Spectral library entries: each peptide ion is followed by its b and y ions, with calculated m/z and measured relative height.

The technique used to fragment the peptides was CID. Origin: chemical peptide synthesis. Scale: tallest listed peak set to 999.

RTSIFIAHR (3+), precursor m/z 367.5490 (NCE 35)
156.59 71 y2^2
173.10 17 b3^2
175.12 180 y1
192.11 82 y3^2
248.65 162 y4^2
258.16 76 b2
303.17 782 b5^2
312.18 256 y2
322.19 351 y5^2
345.19 116 b3
359.72 40 b6^2
383.21 999 y3
395.23 23 b7^2
458.27 709 b4
463.76 75 b8^2
472.77 24 y8^2
496.30 479 y4
605.34 604 b5
643.37 85 y5
718.42 80 b6
756.45 1 y6
789.46 11 b7
926.52 1 b8

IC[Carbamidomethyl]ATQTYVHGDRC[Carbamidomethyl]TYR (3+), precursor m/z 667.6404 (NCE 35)
274.12 47 b2
300.13 2 y4^2
338.18 3 y2
345.16 14 b3
378.18 12 y5^2
439.23 4 y3
446.21 5 b4
464.21 16 y7^2
532.74 28 y8^2
537.76 7 b9^2
566.27 6 b10^2
574.27 12 b5
582.27 23 y9^2
599.26 8 y4
663.80 2 y10^2
701.83 4 b12^2
714.33 95 y11^2
755.36 12 y5
778.36 85 y12^2
828.88 262 y13^2
832.37 2 b14^2
838.38 4 b7
864.40 999 y14^2
870.39 5 y6
913.90 8 b15^2
927.41 20 y7
937.44 6 b8
944.41 226 y15^2
1064.47 2 y8
1074.50 6 b9
1131.53 1 b10
1163.54 1 y9
1246.55 4 b11

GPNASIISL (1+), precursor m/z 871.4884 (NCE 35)
269.12 16 b3
332.22 14 y3
340.16 136 b4
427.19 139 b5
445.30 23 y4
532.33 28 y5
540.28 510 b6
603.37 13 y6
653.36 999 b7
717.41 11 y7
740.39 883 b8

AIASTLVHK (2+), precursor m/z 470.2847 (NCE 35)
147.11 1 y1
185.13 320 b2
248.67 10 y4^2
256.17 85 b3
284.17 64 y2
299.19 13 y5^2
343.20 55 b4
383.24 74 y3
397.23 3 b8^2
434.77 117 y8^2
444.25 26 b5
496.32 83 y4
557.33 21 b6
597.37 156 y5
656.40 19 b7
684.40 373 y6
755.44 999 y7
793.46 108 b8
868.53 5 y8

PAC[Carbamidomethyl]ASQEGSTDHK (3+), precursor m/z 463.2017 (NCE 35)
147.11 66 y1
169.10 16 b2
200.10 42 y3^2
284.17 113 y2
322.65 128 y6^2
387.17 250 y7^2
399.20 186 y3
400.16 170 b4
451.20 999 y8^2
487.20 185 b5
494.72 162 y9^2
500.25 33 y4
530.24 193 y10^2
587.28 203 y5
610.25 597 y11^2
615.26 224 b6
621.25 316 b12^2
644.30 314 y6
645.77 201 y12^2
773.34 111 y7
901.40 32 y8
988.43 73 y9
1104.43 21 b11

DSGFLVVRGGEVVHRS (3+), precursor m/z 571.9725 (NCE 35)
200.11 31 y3^2
203.07 200 b2
249.64 25 y4^2
260.09 51 b3
262.15 25 y2
299.18 162 y5^2
392.21 12 y7^2
399.21 128 y3
407.16 140 b4
437.74 28 b8^2
466.25 113 b9^2
498.28 173 y4
498.77 286 y9^2
520.24 999 b5
548.30 429 y10^2
559.29 153 b11^2
597.84 814 y11^2
608.82 49 b12^2
619.31 85 b6
654.38 936 y12^2
658.35 50 b13^2
718.38 45 b7
726.39 71 y6
726.88 71 b14^2
727.91 236 y13^2
756.43 854 y14^2
783.41 19 y7
799.94 21 y15^2
804.93 129 b15^2
840.43 50 y8
874.48 23 b8
931.50 9 b9
988.52 10 b10
996.53 5 y9
1117.56 40 b11
1216.63 13 b12
1315.70 3 b13

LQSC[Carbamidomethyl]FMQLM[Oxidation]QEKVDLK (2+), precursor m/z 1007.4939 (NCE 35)
329.18 27 b3
375.22 140 y3
474.29 115 y4
489.21 24 b4
560.31 28 y9^2
602.39 160 y5
624.34 44 y10^2
636.28 101 b5
731.43 176 y6
763.39 105 y12^2
767.32 123 b6
820.39 80 b13^2
843.41 275 y13^2
859.49 152 y7
877.90 494 b14^2
886.92 947 y14^2
895.38 88 b7
934.44 256 b15^2
950.95 129 y15^2
1119.61 476 y9
1155.50 107 b9
1247.67 212 y10
1283.56 72 b10
1378.71 354 y11
1412.60 165 b11
1525.78 149 y12
1540.70 118 b12
1639.76 313 b13
1685.81 40 y13
1754.79 999 b14
1772.84 139 y14
1867.88 67 b15

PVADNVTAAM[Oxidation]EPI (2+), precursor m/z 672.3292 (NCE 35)
229.15 281 y2
268.17 14 b3
358.20 96 y3
383.19 44 b4
497.24 48 b5
505.23 270 y4
576.27 641 y5
596.30 529 b6
647.31 315 y6
697.35 315 b7
748.35 565 y7
768.39 616 b8
839.43 283 b9
847.42 53 y8
961.47 17 y9
986.46 310 b10
1076.49 36 y10
1115.50 999 b11
1212.56 6 b12

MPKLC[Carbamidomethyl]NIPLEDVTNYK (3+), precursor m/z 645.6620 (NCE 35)
229.10 19 b2
263.14 6 y4^2
310.18 35 y2
357.20 18 b3
370.18 12 y6^2
372.68 34 b6^2
424.22 48 y3
429.22 304 b7^2
470.28 41 b4
477.75 35 b8^2
491.25 20 y8^2
525.27 84 y4
534.29 97 b9^2
539.77 999 y9^2
596.32 81 y10^2
598.81 128 b10^2
624.34 188 y5
630.31 108 b5
653.34 12 y11^2
656.33 21 b11^2
705.86 51 b12^2
739.36 255 y6
744.35 499 b6
756.38 45 b13^2
813.40 38 b14^2
853.94 45 y14^2
857.44 427 b7
868.40 166 y7
894.94 37 b15^2
902.47 350 y15^2
954.49 6 b8
981.49 84 y8
1067.57 15 b9
1078.54 634 y9
1191.63 2 y10
1305.67 4 y11
1311.64 1 b11
1410.71 1 b12
1578.78 1 y13

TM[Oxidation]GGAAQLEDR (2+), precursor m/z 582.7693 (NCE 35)
175.12 32 y1
249.09 152 b2
290.15 104 y2
306.11 30 b3
363.13 22 b4
366.19 3 y6^2
401.71 5 y7^2
419.19 165 y3
430.22 4 y8^2
434.17 68 b5
458.73 27 y9^2
505.21 39 b6
532.25 312 y10^2
532.27 312 y4
633.27 61 b7
660.33 183 y5
731.37 287 y6
746.35 95 b8
802.41 92 y7
859.43 106 y8
875.39 64 b9
916.45 999 y9
990.42 55 b10
1063.48 6 y10

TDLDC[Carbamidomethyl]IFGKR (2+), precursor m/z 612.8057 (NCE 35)
175.12 14 y1
217.08 53 b2
303.21 11 y2
330.17 25 b3
360.24 123 y3
390.71 125 y6^2
445.19 94 b4
448.23 68 y7^2
504.77 999 y8^2
507.30 222 y4
562.28 102 y9^2
605.22 32 b5
620.39 82 y5
718.31 35 b6
780.42 305 y6
865.38 32 b7
895.45 207 y7
922.40 5 b8
1008.53 78 y8
1050.49 20 b9
1123.56 3 y9